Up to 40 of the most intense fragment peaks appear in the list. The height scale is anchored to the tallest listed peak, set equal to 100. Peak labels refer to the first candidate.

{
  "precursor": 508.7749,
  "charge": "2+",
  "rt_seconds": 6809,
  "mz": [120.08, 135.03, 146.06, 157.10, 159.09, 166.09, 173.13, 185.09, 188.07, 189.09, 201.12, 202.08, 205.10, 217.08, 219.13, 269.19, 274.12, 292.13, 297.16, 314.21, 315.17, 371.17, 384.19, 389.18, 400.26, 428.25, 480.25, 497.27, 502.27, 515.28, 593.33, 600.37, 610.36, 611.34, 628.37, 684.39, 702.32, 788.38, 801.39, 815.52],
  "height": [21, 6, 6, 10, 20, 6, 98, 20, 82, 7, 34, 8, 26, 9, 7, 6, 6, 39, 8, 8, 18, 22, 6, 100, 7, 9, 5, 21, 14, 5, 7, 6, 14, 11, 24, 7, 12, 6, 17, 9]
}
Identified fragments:
205.10  y1 +W
292.13  y2 +S
389.18  y3 +P
502.27  y4 +L
201.12  b2 +SI
314.21  b3 +I
515.28  b5 +SN
628.37  b6 +L
274.12  y2-H2O
371.17  y3-H2O
497.27  b5-H2O
610.36  b6-H2O
611.34  b6-NH3
173.13  a2
600.37  a6
157.10  int(PS-CO)
185.09  int(PS)
202.08  int(SN)
297.16  int(ISN-H2O)
315.17  int(ISN)
428.25  int(IISN)
159.09  immonium W
Peptide candidates: {"SIISNLPSW": "99%"}
Theoretical neutral mass: 1015.5338 Da
Error: +1.4 ppm
Source protein: Very-long-chain 3-oxoacyl-CoA reductase (HSD17B12, Q53GQ0)
Protein positions: 280-288
Organism: Homo sapiens
Order not shown by the fragments: S1-I2, S4-N5

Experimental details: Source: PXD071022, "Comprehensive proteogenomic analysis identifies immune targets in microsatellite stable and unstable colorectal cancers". Organism of origin: Homo sapiens. Undigested sample; no protease applied. For these measurements the instrument was Orbitrap Ascend.